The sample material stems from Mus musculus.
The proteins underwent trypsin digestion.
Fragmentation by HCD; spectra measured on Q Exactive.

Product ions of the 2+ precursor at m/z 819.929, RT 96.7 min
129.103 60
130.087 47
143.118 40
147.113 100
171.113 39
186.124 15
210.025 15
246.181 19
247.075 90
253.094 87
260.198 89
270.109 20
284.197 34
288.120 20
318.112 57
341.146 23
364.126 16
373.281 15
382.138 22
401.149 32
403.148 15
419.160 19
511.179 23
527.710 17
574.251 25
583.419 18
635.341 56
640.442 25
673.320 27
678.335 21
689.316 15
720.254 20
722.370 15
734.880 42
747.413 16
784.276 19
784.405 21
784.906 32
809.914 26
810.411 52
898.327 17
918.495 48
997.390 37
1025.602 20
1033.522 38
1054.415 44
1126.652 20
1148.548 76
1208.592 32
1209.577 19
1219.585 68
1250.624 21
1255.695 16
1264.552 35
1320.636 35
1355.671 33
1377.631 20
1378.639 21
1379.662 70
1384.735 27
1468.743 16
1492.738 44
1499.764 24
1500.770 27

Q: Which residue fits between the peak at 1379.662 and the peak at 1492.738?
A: Observed difference: 113.076. Matching residue: leucine or isoleucine (L/I). Residue mass: 113.084.

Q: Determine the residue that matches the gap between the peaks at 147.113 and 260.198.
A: Taking the difference yields 113.085, in agreement with leucine or isoleucine (L/I), residue mass 113.084.

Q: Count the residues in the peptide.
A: The peptide is 13 residues long.

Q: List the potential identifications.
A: AVLFNYREQEELK
ID confidence: 0.99

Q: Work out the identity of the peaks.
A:
147.113 y1
260.198 y2
1208.592 y9
1355.671 y10
678.335 y10^2
1468.743 y11
734.880 y11^2
784.405 y12^2
171.113 b2
284.197 b3
1250.624 b10
1379.662 b11
1492.738 b12
129.103 y1-H2O
130.087 y1-NH3
143.118 a2
784.906 y12^2 M+1

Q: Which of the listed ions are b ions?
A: b2, b3, b10, b11 and b12.